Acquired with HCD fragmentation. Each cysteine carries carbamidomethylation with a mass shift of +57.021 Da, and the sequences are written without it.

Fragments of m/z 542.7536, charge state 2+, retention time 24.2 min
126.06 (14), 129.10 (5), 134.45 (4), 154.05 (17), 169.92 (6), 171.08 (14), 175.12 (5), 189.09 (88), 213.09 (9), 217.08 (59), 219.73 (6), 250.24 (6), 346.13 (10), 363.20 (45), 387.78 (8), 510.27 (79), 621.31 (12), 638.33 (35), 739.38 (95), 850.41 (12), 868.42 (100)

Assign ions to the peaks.
y1 at 175.12 | y3 at 363.20 | y4 at 510.27 | y5 at 638.33 | y6 at 739.38 | y7 at 868.42 | b2 at 217.08 | b3 at 346.13 | y5-NH3 at 621.31 | y7-H2O at 850.41 | a2 at 189.09

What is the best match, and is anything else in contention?
SEETQFSTR (prob. 0.99)

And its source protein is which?
Cell growth regulator with RING finger domain protein 1 (CGRRF1, Q99675), residues 47 to 55.

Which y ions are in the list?
y1, y3, y4, y5, y6 and y7.